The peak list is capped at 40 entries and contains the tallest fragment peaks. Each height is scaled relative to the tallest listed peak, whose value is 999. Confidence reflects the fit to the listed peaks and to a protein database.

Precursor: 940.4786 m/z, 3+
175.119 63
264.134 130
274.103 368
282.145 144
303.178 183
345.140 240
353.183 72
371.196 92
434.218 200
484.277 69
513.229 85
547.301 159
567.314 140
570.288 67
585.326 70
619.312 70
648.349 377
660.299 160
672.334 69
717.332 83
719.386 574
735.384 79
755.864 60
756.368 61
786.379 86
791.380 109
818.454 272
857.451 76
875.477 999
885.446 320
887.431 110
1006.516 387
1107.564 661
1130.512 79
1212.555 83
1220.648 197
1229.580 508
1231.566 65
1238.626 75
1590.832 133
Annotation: y1 +R 175.119; y3 +GA 303.178; y4 +M 434.218; y5 +I 547.301; y6 +T 648.349; y7 +A 719.386; y8 +V 818.454; y9 +G 875.477; y10 +M 1006.516; y11 +T 1107.564; y12 +I 1220.648; y16 1590.832; b3 +SDA 274.103; b4 +A 345.140; b6 +PA 513.229; b7 +F 660.299; b10 +GGI 887.431; b12 +EN 1130.512; b13 +V 1229.580; b13-NH3 1212.555; int PTTAI 484.277; int PTTAIT 585.326
Plausible peptides:
1) SDAAPAFGGIENVPTTAITMGVATIMGAR: 0.99
Modified residues: none
Formula: C121H199N33O40S2
From protein: Glucosamine-6-phosphate deaminase (nagB, B2UN29)
Precursor neutral mass: 2818.414 Da

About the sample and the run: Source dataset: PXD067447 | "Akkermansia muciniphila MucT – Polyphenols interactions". The biological material was derived from Akkermansia muciniphila ATCC BAA-835. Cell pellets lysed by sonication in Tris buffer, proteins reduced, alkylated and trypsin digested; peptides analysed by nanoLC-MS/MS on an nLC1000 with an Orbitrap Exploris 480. Experimental condition: strain: MucT (ATCC BAA-835); material: cells; medium: basal medium; treatment: vehicle control; time: 21 h. Digestion was done with trypsin. Spectra were recorded on Orbitrap Exploris 480 using HCD fragmentation.